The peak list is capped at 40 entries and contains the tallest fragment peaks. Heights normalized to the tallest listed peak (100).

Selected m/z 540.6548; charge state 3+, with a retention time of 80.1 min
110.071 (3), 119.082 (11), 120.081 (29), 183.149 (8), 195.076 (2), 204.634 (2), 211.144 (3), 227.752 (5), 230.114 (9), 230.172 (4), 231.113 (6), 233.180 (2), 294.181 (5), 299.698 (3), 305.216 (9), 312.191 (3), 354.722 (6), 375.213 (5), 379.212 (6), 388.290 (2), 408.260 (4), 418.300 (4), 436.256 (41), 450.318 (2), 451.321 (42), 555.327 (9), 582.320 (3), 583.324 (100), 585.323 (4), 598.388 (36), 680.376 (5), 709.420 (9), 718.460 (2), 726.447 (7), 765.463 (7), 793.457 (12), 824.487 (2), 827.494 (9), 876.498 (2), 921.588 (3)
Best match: [+304.2071]-MFPITQFK[+304.2071] (99%)
Mods: a TMTpro tag on the N-terminus and a TMTpro tag on K8
Formula: C65[13C]14H124N12[15N]4O17S
Monoisotopic mass: 1618.9402 Da
Precursor error: +1.5 ppm
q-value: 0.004
Protein: DCC-interacting protein 13-alpha (APPL1, Q9UKG1)
Protein positions: 112-119
Protein's organism: Homo sapiens
Observed mass: 1618.943 Da
Residues whose order the peaks leave open: none
Peak identities: 120.081 (immonium F), 183.149 (int. PI-CO), 211.144 (int. PI), 230.114 (int. TQ), 294.181 (int. PIT-H2O), 299.698 (y2^2), 305.216 (whole tag), 312.191 (int. PIT), 408.260 (a1), 436.256 (b1), 451.321 (y1), 555.327 (a2), 583.324 (b2), 598.388 (y2), 680.376 (b3), 709.420 (y3-NH3), 726.447 (y3), 765.463 (a4), 793.457 (b4), 827.494 (y4), 876.498 (b5-H2O)

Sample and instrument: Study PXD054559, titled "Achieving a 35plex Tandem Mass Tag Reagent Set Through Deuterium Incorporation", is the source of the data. Biological source: Homo sapiens. Experimental condition: material: cells. Digestion of the proteins employed trypsin. The fragmentation method was HCD.